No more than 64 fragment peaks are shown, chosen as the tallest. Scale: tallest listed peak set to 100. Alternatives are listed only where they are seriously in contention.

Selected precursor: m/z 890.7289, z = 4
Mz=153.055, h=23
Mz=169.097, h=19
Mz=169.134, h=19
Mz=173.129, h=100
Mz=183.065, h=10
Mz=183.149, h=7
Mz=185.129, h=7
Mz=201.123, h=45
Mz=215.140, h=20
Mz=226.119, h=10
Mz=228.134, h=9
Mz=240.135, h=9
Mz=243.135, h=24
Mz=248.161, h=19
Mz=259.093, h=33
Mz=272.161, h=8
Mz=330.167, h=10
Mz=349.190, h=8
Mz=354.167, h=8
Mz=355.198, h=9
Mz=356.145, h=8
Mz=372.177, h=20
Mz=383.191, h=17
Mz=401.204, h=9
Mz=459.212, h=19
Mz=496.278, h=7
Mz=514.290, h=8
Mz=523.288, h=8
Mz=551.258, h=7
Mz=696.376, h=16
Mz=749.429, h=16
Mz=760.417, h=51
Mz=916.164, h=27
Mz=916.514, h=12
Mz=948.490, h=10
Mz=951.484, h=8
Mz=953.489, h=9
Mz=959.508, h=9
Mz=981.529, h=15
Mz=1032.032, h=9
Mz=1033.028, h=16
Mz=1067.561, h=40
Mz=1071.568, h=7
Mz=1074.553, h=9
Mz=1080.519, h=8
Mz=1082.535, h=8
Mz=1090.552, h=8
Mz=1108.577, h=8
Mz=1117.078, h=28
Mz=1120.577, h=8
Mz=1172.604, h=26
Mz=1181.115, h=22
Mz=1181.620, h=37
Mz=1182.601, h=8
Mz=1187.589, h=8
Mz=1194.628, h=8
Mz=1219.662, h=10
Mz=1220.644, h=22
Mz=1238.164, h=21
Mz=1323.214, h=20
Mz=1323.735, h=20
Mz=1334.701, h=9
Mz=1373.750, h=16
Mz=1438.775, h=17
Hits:
1. TVEELLETGLIQ(deam)VATKEEELNAIRTENSSLTK (prob. 0.80)
2. TVEELLETGLIQVATKEEELNAIRTENSSLTK at M+1 (prob. 0.10)
From protein: Kinectin (KTN1, Q86UP2)
Location: 746-777
Protein's organism: Homo sapiens
Precursor neutral mass: 3558.886 Da
Ion assignments (first sequence): a2 at 173.129, AI internal at 185.129, b2 at 201.123, LT internal at 215.140, LN internal at 228.134, EL internal at 243.135, y2 at 248.161, EE internal at 259.093, TGL internal at 272.161, b3 at 330.167, EEL-18 internal at 354.167, EEL internal at 372.177, LETG internal at 401.204, b4 at 459.212, y25(3+) at 916.164, y17(2+) at 981.529, y18(2+) at 1032.032, y19(2+) at 1067.561, y20-17(2+) at 1108.577, y20(2+) at 1117.078, y30(3+) at 1120.577, y21-18(2+) at 1172.604, y21(2+) at 1181.620, y11 at 1219.662, y22(2+) at 1238.164, y24(2+) at 1323.214, y25(2+) at 1373.750

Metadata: Sample species: Homo sapiens. Experimental condition: extract: multiplexed inhibitor bead enrichment, on-bead trypsin digestion; method: Q Exactive LC-MS/MS. Enzyme used for proteolysis: trypsin. Precursor fragmentation: HCD.